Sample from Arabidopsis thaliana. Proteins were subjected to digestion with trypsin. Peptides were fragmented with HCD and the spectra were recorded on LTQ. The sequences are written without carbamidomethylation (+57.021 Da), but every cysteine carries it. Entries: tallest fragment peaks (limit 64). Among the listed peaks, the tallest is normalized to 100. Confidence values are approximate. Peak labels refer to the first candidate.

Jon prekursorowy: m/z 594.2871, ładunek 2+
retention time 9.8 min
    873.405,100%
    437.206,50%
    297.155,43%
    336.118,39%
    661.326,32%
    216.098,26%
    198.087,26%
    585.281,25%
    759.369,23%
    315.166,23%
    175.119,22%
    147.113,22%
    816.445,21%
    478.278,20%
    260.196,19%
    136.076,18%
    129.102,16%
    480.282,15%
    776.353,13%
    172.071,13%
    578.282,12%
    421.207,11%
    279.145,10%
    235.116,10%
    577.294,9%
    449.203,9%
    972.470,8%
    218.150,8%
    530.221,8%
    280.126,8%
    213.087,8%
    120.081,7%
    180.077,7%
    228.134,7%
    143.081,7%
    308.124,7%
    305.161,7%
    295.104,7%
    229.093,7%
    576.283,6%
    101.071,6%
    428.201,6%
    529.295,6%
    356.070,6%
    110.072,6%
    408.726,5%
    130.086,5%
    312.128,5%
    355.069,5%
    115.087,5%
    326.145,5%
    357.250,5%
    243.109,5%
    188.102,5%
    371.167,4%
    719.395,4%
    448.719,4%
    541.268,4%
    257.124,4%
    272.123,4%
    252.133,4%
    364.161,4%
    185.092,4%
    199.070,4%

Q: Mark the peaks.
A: y1+ +R = 175.119 | y6+ = 661.326 | y7+ +D = 776.353 | y8+ +P = 873.405 | y8++ = 437.206 | y9+ +V = 972.470 | b2+ +QS = 216.098 | b3+ +V = 315.166 | y8-H2O++ = 428.201 | b2-H2O+ = 198.087 | b2-NH3+ = 199.070 | b3-H2O+ = 297.155 | a1+ = 101.071 | a2+ = 188.102 | p-H2O++ = 585.281 | int. PD-CO = 185.092 | int. PD = 213.087

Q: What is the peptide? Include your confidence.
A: QSVPDGSNVER
Reliability: very high, 99%

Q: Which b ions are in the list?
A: b2 and b3.

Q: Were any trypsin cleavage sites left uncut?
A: It has none.

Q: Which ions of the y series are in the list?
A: y1, y6, y7, y8 and y9.